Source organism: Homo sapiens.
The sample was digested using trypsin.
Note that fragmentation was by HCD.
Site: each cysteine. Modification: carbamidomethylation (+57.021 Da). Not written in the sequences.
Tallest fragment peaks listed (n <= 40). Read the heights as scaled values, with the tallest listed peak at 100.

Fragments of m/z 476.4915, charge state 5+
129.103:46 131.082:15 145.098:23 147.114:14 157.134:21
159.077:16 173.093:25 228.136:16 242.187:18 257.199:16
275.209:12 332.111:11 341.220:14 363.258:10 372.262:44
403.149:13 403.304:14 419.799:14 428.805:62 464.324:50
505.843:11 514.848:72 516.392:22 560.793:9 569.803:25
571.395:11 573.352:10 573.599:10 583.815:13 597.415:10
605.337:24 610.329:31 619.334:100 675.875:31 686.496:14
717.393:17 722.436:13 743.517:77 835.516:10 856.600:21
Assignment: ASEDLKKHGATVLTALGGILKKK
Probability: 0.99
Competing matches: none found
Monoisotopic mass: 2377.4057 Da | Error: +6.5 ppm | Share of listed intensity explained: 86% | Backbone bonds with an ion: 13 of 22 | Taxon: Homo sapiens | Order not shown by the fragments: A1-S2, E3-D4, L5-T11, G18-I19
Fragment matches: 129.103: y1-H2O | 131.082: a2 | 145.098: AT-CO internal | 147.114: y1 | 159.077: b2 | 173.093: AT internal | 228.136: LGG internal | 242.187: LK internal | 257.199: y2-H2O | 275.209: y2 | 332.111: SED internal | 341.220: LGGI internal | 372.262: y7²⁺ | 403.149: b4 | 403.304: y3 | 428.805: y8²⁺ | 464.324: y9²⁺ | 505.843: y10-H2O²⁺ | 514.848: y10²⁺ | 516.392: y4 | 560.793: b11-H2O²⁺ | 569.803: b11²⁺ | 571.395: y11²⁺ | 610.329: b12-H2O²⁺ | 619.334: b12²⁺ | 675.875: b13²⁺ | 686.496: y6 | 717.393: b14-H2O²⁺ | 743.517: y7 | 856.600: y8